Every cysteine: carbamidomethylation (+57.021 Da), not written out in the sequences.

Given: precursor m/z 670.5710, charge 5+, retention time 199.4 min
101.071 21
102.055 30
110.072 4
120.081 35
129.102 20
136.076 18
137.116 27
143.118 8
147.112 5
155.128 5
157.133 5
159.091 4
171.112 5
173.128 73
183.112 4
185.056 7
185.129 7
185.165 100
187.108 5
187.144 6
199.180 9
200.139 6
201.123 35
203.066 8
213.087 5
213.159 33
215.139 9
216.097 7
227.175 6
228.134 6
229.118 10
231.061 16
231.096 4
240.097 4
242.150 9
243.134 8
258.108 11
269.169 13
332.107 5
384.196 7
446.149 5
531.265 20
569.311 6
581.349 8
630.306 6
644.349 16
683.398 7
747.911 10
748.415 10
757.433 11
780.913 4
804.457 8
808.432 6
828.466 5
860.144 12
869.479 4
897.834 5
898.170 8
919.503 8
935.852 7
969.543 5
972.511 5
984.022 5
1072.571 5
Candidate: VIDDTNITRLQLETEIEALKEELLFM[+15.9949]KK
Conf.: 0.90
PTMs: oxidation on M26
Formula: C148H250N36O49S
Calculated monoisotopic mass: 3347.7898 Da
Error: +8.6 ppm
Bond coverage: 13 of 27
Protein's organism: Homo sapiens
Precursor neutral mass: 3347.819 Da
Residues the ladder does not order: V1-I2, T8-L12, T14-E15, A18-L23, F25-K27
Annotation: 185.17 a_2 | 120.08 imm F | 213.16 b_2 | 102.06 imm E | 101.07 imm Q | 129.10 y_1-H2O | 860.14 y_21^3+ | 748.42 y_12^2+ 13C | 747.91 y_12^2+ | 898.17 y_22^3+ 13C | 919.50 y_15^2+ | 804.46 y_13^2+ | 935.85 y_23^3+ | 683.40 y_11^2+ | 569.31 y_4 | 228.13 y_5^3+ | 332.11 internal DDT | 147.11 y_1 | 984.02 y_16^2+ | 969.54 y_24^3+ | 446.15 internal DDTN | 897.83 y_22^3+

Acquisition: The sample was sourced from Homo sapiens. Sample details: material: prostate tissue (FFPE radical prostatectomy); extract: whole cell protein extract, SAX fractionated; method: Super-SILAC spike-in reference, Q Exactive. Digestion: trypsin. Fragmented using HCD.